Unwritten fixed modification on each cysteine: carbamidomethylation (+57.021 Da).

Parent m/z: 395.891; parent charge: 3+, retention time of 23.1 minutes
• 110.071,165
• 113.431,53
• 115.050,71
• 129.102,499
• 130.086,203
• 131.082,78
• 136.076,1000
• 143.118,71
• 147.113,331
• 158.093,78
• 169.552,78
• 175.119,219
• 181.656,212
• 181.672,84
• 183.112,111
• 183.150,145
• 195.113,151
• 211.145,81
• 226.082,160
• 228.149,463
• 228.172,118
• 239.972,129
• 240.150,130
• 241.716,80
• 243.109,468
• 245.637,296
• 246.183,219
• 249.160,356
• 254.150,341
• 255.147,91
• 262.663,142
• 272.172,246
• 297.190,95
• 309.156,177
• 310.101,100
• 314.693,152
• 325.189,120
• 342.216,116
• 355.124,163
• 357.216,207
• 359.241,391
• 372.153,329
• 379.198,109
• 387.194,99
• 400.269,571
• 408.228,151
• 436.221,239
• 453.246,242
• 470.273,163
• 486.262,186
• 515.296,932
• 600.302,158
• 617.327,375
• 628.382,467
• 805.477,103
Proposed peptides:
1. KVNQVNQEVK - 99%
Molecular formula: C50H88N16O17
Calculated mass: 1184.6513 Da
Cleavages seen: 6 of 9
Source protein: Probable respiratory nitrate reductase (Beta chain) NarH (narH, O06560)
Protein positions: 161-170
Measured neutral mass: 1184.651 Da
Peak identities:
y1-H2O	129.102
y1-NH3	130.086
y1	147.113
b2-NH3	211.145
b2	228.172
y2	246.183
b3-NH3	325.189
b3	342.216
y3-H2O	357.216
int. NQE	372.153
b4-NH3	453.246
b4	470.273
y4-NH3	486.262
y5-NH3	600.302
y5	617.327

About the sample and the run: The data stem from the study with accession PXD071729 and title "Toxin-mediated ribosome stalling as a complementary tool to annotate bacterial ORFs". This one is from Mycobacterium tuberculosis H37Rv. Digestion: trypsin. MS used: Orbitrap Eclipse.